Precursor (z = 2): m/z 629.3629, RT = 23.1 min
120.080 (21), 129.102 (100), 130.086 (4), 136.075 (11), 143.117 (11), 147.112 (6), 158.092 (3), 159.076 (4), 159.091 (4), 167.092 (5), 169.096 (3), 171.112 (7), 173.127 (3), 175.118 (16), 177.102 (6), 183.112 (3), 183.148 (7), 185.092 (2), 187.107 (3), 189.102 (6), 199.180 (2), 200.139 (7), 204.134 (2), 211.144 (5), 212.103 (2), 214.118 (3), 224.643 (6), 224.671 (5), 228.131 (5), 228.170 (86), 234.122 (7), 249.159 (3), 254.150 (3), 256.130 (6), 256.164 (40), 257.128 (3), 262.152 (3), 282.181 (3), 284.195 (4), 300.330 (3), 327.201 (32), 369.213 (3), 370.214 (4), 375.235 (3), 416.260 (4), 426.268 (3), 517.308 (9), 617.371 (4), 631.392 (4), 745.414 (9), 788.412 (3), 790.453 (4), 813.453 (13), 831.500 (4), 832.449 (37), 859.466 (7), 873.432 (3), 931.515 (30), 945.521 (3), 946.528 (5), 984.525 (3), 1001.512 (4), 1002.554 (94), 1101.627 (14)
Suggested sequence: [Carbamidomethyl]-VVAVSDITGAIR
Conf.: 0.75
Runners-up: none of these, 0.25
Precursor neutral mass: 1256.711 Da
What each peak is: a1 (129.10); internal VA-28 (143.12); y1-17 (158.09); internal TG (159.08); internal VS-18 (169.10); internal VA (171.11); y1 (175.12); internal VS (187.11); a2 (228.17); b2 (256.16); b3 (327.20); y4 (416.26); b4 (426.27); y5 (517.31); y7 (745.41); y8 (832.45); y9 (931.52); y10 (1002.55); y11 (1101.63)

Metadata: Sample origin: Arabidopsis thaliana. Sample conditions: material: anthers; time: flower stage 12-15; extract: immunoprecipitate. Digest: trypsin. Acquired on LTQ with HCD.